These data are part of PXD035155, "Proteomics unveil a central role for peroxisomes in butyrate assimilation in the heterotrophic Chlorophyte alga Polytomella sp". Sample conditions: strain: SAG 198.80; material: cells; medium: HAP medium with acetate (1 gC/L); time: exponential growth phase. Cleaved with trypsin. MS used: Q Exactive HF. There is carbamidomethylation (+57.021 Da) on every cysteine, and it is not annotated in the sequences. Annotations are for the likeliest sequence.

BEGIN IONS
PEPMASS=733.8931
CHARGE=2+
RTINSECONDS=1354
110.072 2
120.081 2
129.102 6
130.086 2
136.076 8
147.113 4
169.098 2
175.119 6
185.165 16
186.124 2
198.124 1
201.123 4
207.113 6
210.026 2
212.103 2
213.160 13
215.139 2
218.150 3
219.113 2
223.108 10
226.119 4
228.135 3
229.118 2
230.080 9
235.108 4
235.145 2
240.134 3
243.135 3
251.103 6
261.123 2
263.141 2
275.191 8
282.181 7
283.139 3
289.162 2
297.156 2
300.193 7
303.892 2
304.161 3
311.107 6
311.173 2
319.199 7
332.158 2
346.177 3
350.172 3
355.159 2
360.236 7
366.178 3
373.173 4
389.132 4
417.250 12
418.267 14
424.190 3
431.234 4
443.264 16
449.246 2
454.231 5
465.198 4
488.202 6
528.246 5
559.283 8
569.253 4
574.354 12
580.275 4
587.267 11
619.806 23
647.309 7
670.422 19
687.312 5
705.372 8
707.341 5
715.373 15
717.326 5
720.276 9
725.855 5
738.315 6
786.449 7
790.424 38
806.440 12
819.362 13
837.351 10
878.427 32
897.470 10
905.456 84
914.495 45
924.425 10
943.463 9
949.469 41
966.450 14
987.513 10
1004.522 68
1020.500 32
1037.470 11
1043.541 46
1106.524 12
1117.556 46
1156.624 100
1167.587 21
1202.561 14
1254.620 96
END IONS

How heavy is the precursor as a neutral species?
1465.772 Da, i.e. (m/z − 1.00728) × 2.

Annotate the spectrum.
1254.620 [y12+], 905.456 [y9+], 1004.522 [y10+], 790.424 [y8+], 1167.587 [y11+], 185.165 [a2+], 418.267 [y4+], 213.160 [b2+], 574.354 [y6+], 136.076 [imm Y], 319.199 [y3+], 300.193 [b3+], 282.181 [b3-H2O+], 129.102 [y1-H2O+], 147.113 [y1+], 201.123 [y2-NH3+], 465.198 [int. SYVD], 389.132 [int. DSEG], 373.173 [int. SEGV], 218.150 [y2+], 350.172 [int. SYV], 130.086 [y1-NH3+], 332.158 [int. SYV-H2O]

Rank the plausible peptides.
VLSYVDSEGVVTAK (99%)